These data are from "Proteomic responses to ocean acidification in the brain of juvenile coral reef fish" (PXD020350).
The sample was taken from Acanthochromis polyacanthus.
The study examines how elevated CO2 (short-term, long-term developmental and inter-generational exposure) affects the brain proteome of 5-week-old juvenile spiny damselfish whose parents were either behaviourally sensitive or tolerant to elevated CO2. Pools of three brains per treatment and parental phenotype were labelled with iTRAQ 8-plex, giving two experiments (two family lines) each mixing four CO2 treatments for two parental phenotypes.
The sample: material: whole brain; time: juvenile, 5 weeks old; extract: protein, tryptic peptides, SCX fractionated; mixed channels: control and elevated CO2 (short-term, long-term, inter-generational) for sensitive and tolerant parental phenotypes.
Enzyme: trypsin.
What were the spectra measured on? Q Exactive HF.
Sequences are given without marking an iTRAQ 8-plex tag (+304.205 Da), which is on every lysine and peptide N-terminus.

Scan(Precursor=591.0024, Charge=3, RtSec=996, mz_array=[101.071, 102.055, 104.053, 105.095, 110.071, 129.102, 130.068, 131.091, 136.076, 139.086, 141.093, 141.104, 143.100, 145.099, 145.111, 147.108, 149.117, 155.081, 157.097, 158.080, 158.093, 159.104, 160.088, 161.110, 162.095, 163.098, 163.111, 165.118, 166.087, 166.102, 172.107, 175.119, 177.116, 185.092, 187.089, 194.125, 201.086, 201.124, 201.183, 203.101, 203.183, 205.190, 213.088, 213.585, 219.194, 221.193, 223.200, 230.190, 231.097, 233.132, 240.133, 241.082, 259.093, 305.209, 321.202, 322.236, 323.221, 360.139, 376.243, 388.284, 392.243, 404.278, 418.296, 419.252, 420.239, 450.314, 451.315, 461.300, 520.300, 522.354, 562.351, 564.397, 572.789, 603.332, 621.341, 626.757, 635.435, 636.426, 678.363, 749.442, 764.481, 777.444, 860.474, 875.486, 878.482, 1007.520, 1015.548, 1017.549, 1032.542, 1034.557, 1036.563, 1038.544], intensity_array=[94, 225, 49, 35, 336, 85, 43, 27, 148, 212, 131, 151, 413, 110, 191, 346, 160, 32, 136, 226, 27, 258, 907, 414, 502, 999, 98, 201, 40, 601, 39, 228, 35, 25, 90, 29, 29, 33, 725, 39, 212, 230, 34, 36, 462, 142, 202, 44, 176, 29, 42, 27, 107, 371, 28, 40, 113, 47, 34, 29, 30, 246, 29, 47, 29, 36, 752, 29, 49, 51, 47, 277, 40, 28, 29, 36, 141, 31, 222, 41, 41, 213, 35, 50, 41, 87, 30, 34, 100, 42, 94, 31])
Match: NTTGVTEEALK (confidence 0.90)
Error: -7.4 ppm; Intensity explained: 17%; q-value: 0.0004; Protein: Spectrin alpha chain, non-erythrocytic 1 (A0A3Q1EVZ1); Organism: Acanthochromis polyacanthus; Observed mass: 1769.985 Da; Order not fixed by the main ion series: V5-T6
Peak assignments:
immonium E 102.055
whole tag 305.209
b1 419.252
y1 451.315
b2 520.300
y2 564.397
b3-H2O 603.332
b3 621.341
y3 635.435
b4 678.363
y4 764.481
b6-H2O 860.474
b6 878.482
b7 1007.520